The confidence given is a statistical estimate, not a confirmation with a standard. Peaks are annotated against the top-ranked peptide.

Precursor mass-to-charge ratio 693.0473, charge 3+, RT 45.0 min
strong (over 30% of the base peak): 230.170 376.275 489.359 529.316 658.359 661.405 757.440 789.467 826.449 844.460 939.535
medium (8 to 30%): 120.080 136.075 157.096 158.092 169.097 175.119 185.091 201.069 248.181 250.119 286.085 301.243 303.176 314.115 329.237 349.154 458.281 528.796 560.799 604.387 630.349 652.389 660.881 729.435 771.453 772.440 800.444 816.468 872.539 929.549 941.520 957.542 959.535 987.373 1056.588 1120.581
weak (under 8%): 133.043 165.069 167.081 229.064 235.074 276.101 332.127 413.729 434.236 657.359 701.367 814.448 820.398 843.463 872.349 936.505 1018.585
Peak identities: none
Assignment: none found

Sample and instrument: Sample organism: Homo sapiens. Recorded for this sample: strain: SaOS-2; material: osteosarcoma cells; tmt mix: MST4 overexpression and empty vector control, three replicates each. Digestion of the proteins employed trypsin. Peptides were fragmented with HCD and the spectra were recorded on Orbitrap Fusion.